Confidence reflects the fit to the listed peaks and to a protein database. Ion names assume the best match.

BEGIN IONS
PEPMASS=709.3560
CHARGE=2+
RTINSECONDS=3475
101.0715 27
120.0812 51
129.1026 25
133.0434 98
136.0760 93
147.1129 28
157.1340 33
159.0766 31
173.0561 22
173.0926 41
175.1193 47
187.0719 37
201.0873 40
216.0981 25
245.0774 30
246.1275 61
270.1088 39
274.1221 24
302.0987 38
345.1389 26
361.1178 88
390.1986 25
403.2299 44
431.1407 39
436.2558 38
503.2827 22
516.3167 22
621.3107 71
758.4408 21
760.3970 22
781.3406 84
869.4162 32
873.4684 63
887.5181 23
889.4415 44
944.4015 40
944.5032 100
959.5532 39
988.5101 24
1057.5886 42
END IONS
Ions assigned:
944.5032	y9
133.0434	imm C(cam)
361.1178	b3
873.4684	y8
403.2299	y4
1057.5886	y10
173.0926	a2
201.0873	b2
147.1129	y1
129.1026	y1-H2O
516.3167	y5
758.4408	y7
Hits:
1) AEC(+57.02)LADELINAAK (99%)
Modifications: carbamidomethylation on C3
Precursor error: +3.9 ppm
Bond coverage: 8 of 12
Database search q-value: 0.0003
Precursor neutral mass: 1416.697 Da
Cleavage: one end was not made by the enzyme

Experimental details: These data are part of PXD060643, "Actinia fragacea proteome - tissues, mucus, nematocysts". Sample: Actinia fragacea. Recorded for this sample: extract: SDT buffer protein extract, trypsin digest. Proteins were subjected to digestion with trypsin. MS2 spectra: HCD, acquired on Q Exactive HF.